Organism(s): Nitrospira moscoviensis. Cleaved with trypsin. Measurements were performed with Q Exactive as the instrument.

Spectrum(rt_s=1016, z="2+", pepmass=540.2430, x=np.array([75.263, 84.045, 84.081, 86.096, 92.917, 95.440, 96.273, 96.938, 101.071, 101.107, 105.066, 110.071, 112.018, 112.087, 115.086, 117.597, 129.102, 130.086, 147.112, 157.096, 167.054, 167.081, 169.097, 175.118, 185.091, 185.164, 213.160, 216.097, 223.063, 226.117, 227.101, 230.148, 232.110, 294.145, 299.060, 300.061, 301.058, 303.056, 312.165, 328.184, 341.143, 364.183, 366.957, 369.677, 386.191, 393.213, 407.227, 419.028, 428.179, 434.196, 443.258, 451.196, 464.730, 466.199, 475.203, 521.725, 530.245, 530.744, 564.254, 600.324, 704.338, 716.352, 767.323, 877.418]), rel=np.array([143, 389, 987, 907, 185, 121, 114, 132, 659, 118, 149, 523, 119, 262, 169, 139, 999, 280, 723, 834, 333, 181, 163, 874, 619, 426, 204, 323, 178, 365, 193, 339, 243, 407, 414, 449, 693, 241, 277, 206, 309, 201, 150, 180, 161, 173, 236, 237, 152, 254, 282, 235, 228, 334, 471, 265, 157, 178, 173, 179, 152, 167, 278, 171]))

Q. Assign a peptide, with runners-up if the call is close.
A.
  SPQDMGAVM[Oxidation]K: 95%

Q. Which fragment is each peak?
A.
Imm-Q-NH3 84.045
Imm-K-NH3 84.081
Imm-Q 101.071
Imm-K 101.107
y1-H2O 129.102
y1-NH3 130.086
y1 147.112
a2 157.096
b2-H2O 167.081
b2 185.091
y2-CH4SO 230.148
y2 294.145
y3 393.213
b4 428.179

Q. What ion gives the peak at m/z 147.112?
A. The ion y1 gives the peak at m/z 147.112; it corresponds to the last residue (K), charge 1+.

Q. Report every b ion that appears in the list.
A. b2 and b4.

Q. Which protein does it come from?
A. GatB/YqeY domain-containing protein (NITMOv2_1125, A0A0K2G9A9), residues 114 to 123.